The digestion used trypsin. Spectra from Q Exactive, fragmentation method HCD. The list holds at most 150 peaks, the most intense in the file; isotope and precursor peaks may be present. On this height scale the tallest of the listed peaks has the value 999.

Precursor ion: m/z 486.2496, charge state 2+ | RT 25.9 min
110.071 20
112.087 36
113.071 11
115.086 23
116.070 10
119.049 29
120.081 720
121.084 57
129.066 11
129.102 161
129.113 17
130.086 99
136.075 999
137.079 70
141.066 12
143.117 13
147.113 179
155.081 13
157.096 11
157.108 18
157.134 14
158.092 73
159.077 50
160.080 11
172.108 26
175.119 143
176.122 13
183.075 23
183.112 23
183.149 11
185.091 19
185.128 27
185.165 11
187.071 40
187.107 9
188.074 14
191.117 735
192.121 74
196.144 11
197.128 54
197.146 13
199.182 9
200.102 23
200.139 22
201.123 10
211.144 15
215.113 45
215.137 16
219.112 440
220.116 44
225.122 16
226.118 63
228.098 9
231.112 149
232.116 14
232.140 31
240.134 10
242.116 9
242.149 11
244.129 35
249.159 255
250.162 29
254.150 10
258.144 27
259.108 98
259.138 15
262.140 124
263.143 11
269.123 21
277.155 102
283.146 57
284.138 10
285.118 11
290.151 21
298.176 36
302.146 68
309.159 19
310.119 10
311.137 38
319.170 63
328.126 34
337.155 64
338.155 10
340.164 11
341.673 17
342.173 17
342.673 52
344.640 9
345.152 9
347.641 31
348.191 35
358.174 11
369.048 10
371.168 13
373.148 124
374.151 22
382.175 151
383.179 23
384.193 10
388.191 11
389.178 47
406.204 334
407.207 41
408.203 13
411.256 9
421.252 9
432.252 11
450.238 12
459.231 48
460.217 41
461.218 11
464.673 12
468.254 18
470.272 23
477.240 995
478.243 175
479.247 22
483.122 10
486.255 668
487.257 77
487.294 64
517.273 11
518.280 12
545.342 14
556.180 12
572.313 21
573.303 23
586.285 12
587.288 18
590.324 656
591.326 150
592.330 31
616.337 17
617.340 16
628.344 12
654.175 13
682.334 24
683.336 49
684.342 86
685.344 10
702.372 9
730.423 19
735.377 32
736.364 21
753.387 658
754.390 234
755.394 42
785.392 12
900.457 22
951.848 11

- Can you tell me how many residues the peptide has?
  9 amino acid residues.

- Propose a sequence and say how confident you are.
  AFYLASSGR
Estimated probability: 0.99

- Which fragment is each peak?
  175.119 (y1), 232.140 (y2), 319.170 (y3), 406.204 (y4), 477.240 (y5), 590.324 (y6), 753.387 (y7), 900.457 (y8), 219.112 (b2), 382.175 (b3), 157.108 (y1-H2O), 158.092 (y1-NH3), 215.113 (y2-NH3), 302.146 (y3-NH3), 388.191 (y4-H2O), 389.178 (y4-NH3), 459.231 (y5-H2O), 460.217 (y5-NH3), 572.313 (y6-H2O), 573.303 (y6-NH3), 735.377 (y7-H2O), 736.364 (y7-NH3), 191.117 (a2), 141.066 (internal AS-H2O), 157.134 (internal LA-CO), 159.077 (internal AS), 185.128 (internal LA), 249.159 (internal YL-CO), 277.155 (internal YL), 283.146 (internal FY-CO), 311.137 (internal FY), 348.191 (internal YLA), 112.087 (imm. R-NH3), 120.081 (imm. F), 129.113 (imm. R), 136.075 (imm. Y), 121.084 (imm. F+i), 137.079 (imm. Y+i), 160.080 (internal AS+i), 176.122 (y1+i), 192.121 (a2+i), 220.116 (b2+i), 250.162 (internal YL-CO+i), 383.179 (b3+i), 407.207 (y4+i), 461.218 (y5-NH3+i), 478.243 (y5+i), 479.247 (y5+2i), 591.326 (y6+i), 592.330 (y6+2i), 754.390 (y7+i), 755.394 (y7+2i)

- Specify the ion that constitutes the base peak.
  The peak at m/z 136.075 comes from imm. Y, that is, the immonium ion of tyrosine.

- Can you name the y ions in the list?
  y1, y2, y3, y4, y5, y6, y7 and y8.